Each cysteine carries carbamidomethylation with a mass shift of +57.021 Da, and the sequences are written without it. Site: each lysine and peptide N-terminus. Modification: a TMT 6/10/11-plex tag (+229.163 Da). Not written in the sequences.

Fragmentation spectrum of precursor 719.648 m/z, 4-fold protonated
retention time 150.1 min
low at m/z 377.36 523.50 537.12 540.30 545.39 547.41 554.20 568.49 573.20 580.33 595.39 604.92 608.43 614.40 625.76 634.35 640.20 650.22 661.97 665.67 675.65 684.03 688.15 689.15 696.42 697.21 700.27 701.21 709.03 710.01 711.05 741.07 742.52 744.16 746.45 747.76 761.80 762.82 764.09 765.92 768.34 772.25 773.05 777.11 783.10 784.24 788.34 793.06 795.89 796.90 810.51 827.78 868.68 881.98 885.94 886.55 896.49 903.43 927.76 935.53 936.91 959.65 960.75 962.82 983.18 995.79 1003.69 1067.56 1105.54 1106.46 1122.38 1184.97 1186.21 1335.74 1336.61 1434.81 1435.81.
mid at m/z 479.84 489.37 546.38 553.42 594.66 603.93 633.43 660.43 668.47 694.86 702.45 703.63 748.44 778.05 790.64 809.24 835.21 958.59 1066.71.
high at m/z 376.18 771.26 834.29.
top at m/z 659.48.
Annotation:
| m/z | ion |
|---|---|
| 376.18 | y_1 +K |
| 489.37 | y_2 +L |
| 546.38 | y_3 +G |
| 633.43 | y_4 +S |
| 746.45 | y_5 +L |
| 1003.69 | y_7 +EQ |
| 771.26 | y_12++ |
| 885.94 | y_14++ +TE |
| 958.59 | b_7 |
| 479.84 | b_7++ |
| 1105.54 | b_8 +F |
| 603.93 | b_9++ +T |
| 1335.74 | b_10 +E |
| 668.47 | b_10++ |
| 1434.81 | b_11 +V |
| 553.42 | b_3-H2O or b_8++ |
| 377.36 | y_1 iso1 |
| 547.41 | y_3 iso1 |
| 634.35 | y_4 iso1 |
| 1106.46 | b_8 iso1 |
| 1336.61 | b_10 iso1 |
| 1435.81 | b_11 iso1 |
Leading candidate: LDLGSNEFTEVPEVLEQLSGLK [0.99]
Mods: only the fixed ones; Calculated monoisotopic mass: 2874.5632 Da; Backbone bonds with an ion: 11 of 21; Protein match: Erbin (ERBIN, Q96RT1); Protein positions: 189-210; Precursor neutral mass: 2874.563 Da; Order not shown by the fragments: L1-E7, P12-L15, E16-Q17

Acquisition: Organism: Homo sapiens. The digestion used trypsin. Note that the data were acquired on Orbitrap Fusion with CID fragmentation. Fragment m/z values are accurate only to about 0.5.